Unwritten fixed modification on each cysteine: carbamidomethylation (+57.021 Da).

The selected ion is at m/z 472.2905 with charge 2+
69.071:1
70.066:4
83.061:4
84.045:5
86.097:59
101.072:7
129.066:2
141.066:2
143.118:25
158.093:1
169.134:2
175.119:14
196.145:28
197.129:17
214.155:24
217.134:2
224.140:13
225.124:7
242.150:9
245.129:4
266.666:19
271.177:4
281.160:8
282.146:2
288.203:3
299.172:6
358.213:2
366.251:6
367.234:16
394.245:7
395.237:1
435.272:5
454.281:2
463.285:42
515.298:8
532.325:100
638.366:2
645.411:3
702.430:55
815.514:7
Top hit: QLGIPFLR
Posterior probability: 0.99
Chemical formula: C45H74N12O10 | Precursor error: +1.4 ppm | Share of listed intensity explained: 80% | Backbone bonds with an ion: 7 of 7 | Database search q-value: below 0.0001 | Taxon: Photorhabdus laumondii | Measured neutral mass: 942.566 Da
Ion assignments:
175.119  y1
288.203  y2
435.272  y3
532.325  y4
266.666  y4++
645.411  y5
702.430  y6
815.514  y7
242.150  b2
299.172  b3
158.093  y1-NH3
515.298  y4-NH3
224.140  b2-H2O
225.124  b2-NH3
281.160  b3-H2O
282.146  b3-NH3
394.245  b4-H2O
638.366  b6-H2O
101.072  a1
214.155  a2
271.177  a3
463.285  prec-H2O++
217.134  int(PF-CO)
245.129  int(PF)
358.213  int(IPF)
70.066  immonium P
84.045  immonium Q-NH3
86.097  immonium L/I

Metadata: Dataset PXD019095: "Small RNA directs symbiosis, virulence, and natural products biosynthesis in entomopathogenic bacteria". Species: Photorhabdus laumondii. Enzyme used for proteolysis: trypsin. What were the spectra measured on? Q Exactive.